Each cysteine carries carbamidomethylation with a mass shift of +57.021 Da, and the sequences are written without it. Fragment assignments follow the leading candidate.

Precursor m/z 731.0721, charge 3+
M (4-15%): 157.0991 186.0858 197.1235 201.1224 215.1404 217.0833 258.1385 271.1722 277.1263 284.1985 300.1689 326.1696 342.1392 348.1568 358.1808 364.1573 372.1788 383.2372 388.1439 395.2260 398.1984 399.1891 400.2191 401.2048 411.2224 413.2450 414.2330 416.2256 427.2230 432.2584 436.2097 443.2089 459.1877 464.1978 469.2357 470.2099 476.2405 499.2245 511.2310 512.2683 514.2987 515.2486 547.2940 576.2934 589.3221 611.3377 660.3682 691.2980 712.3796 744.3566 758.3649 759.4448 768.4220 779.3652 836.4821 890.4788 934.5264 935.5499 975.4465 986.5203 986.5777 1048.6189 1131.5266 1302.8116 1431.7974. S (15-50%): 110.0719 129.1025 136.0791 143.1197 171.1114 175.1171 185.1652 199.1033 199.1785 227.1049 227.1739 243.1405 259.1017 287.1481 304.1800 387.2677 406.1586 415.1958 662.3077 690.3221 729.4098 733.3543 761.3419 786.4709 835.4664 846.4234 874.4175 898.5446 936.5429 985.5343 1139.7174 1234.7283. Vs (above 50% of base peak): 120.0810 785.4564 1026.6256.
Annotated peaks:
  120.08 imm F
  143.12 a2
  171.11 b2
  175.12 y1
  243.14 y4-NH3(2+)
  271.17 y2-NH3
  284.20 b3
  387.27 y3
  395.23 b4-H2O
  406.16 EEF internal
  413.25 b4
  589.32 y5
  611.34 PVSDVL internal
  768.42 y7-NH3
  785.46 y7
  898.54 y8
  1026.63 y9
  1139.72 y10
  1431.80 y12
Hits:
1. IGIEEFAEYLKLPVSDVLR (confidence 99%)
Modifications: none; Precursor mass error: +0.4 ppm; Protein's organism: Oryctolagus cuniculus; Order taken from the database: I1-G2, E5-A7, E8-Y9, P13-V14, S15-D16, V17-L18

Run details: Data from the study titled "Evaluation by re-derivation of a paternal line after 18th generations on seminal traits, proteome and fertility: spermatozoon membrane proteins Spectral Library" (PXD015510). Species of origin: Oryctolagus cuniculus cuniculus. Cleavage enzyme: trypsin. Recorded on TripleTOF 5600.